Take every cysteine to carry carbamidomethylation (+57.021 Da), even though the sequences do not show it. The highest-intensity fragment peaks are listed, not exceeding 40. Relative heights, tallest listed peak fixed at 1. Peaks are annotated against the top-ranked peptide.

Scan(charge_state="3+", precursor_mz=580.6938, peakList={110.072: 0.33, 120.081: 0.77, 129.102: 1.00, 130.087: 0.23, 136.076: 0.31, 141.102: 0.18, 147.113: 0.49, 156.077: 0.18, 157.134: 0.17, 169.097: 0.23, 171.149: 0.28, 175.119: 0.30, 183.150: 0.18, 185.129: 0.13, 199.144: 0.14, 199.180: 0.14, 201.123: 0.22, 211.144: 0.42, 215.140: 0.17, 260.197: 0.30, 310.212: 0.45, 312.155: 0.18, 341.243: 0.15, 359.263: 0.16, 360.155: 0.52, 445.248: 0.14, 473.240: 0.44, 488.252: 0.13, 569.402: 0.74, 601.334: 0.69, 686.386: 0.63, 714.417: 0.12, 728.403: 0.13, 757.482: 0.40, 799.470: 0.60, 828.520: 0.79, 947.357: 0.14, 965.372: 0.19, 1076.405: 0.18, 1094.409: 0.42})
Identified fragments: 147.113 = y1 +K; 260.197 = y2 +L; 359.263 = y3 +V; 569.402 = y5 +PL; 757.482 = y7 +ST; 828.520 = y8 +A; 199.144 = b2 +VV; 686.386 = b6; 799.470 = b7 +I; 129.102 = y1-H2O; 130.087 = y1-NH3; 310.212 = b3-NH3; 171.149 = a2; 157.134 = IA-CO internal; 183.150 = PL-CO internal; 185.129 = IA internal; 211.144 = PL internal; 360.155 = PFD internal; 473.240 = PFDI internal; 488.252 = KPFD internal; 120.081 = imm. F
Shortlist:
1) VVKPFDIIASTPLVLK	secure, 99%
Elemental formula: C84H142N18O21 | Monoisotopic mass: 1739.0597 Da | Mass error: -0.1 ppm | Share of listed intensity explained: 67% | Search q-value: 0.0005 | Neutral mass: 1739.060 Da | Stretches of unproven order: K3-D6, S10-T11, P12-L13

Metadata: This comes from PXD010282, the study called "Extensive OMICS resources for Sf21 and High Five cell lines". The study covers Spodoptera frugiperda and Trichoplusia ni. Conditions of this sample: strain: Sf21; material: cells; extract: tryptic peptides, high pH reversed-phase prefractionated; method: MaxQuant Andromeda peak list, HCD FTMS. enzyme=trypsin. Charge deconvolution was applied to those fragments whose charge was readable.